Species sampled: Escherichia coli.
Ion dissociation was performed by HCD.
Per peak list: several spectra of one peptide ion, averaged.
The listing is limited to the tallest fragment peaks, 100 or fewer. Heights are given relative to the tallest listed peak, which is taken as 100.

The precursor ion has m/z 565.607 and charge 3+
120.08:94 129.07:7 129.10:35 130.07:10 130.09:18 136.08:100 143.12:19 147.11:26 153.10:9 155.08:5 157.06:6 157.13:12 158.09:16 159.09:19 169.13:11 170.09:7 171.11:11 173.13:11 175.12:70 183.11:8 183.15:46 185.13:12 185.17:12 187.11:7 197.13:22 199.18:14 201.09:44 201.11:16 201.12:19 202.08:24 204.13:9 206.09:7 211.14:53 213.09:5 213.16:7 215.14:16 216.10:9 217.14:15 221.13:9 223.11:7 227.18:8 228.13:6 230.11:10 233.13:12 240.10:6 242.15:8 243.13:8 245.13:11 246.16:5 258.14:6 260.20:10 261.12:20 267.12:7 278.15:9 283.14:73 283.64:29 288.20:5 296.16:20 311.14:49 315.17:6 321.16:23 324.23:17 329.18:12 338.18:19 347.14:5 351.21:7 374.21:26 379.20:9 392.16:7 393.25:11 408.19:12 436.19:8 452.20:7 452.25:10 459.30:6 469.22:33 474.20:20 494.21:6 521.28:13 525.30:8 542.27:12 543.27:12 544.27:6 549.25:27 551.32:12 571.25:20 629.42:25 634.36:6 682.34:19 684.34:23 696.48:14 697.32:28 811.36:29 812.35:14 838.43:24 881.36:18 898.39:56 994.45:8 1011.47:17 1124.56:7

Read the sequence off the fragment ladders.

Converting the precursor at m/z 565.607 (3+) to neutral mass gives 1693.799 Da.

Stepping through the y ions from the C-terminus, beginning from water plus a proton (19.018):
y1 175.12: +156.10 = R
y2 338.18: +163.06 = Y
y3 469.22: +131.04 = M
y5 697.32: +228.10 = tentatively D + L/I, or E + V, or M + P, or N + N, order unknown
y6 811.36: +114.04 = N
y7 898.39: +87.03 = S
y8 1011.47: +113.08 = L/I
y9 1124.56: +113.09 = L/I
Gap from the last y ion to MH+: 570.25 = a gap (residues unknown)

b series read N-terminus first; origin at a proton (1.007):
b2 311.14: +310.13 = tentatively F + Y, order unknown
b3 474.20: +163.06 = Y
b4 571.25: +97.05 = P
b5 684.34: +113.09 = L/I

These singly charged ions give only part of the sequence: {310.13}YPLLSN{228.10}MYR. L is written for L/I.

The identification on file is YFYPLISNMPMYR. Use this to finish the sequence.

310.13 Da is YF, whose residues add up to 310.132.
228.10 Da is MP, whose residues add up to 228.093.
Peptide mass: 1693.800 Da (calculated).

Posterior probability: 0.99
Marked peaks: 120.08: imm. F | 136.08: imm. Y | 158.09: y1-NH3 | 173.13: internal IS-CO | 175.12: y1 | 183.11: internal IS-H2O | 183.15: internal PL-CO | 199.18: internal LI-CO | 201.12: internal IS | 202.08: internal SN | 211.14: internal PL | 227.18: internal LI | 233.13: internal YP-CO | 261.12: internal YP | 283.14: a2 | 283.64: y4++ | 311.14: b2 | 315.17: internal ISN | 321.16: y2-NH3 | 324.23: internal PLI | 338.18: y2 | 374.21: internal YPL | 392.16: internal PMY | 408.19: internal FYP | 452.20: y3-NH3 | 469.22: y3 | 474.20: b3 | 521.28: internal FYPL | 525.30: internal PLISN | 549.25: y4-NH3 | 571.25: b4 | 684.34: b5 | 697.32: y5 | 811.36: y6 | 812.35: y6 M+1 | 881.36: y7-NH3 | 898.39: y7 | 994.45: y8-NH3 | 1011.47: y8 | 1124.56: y9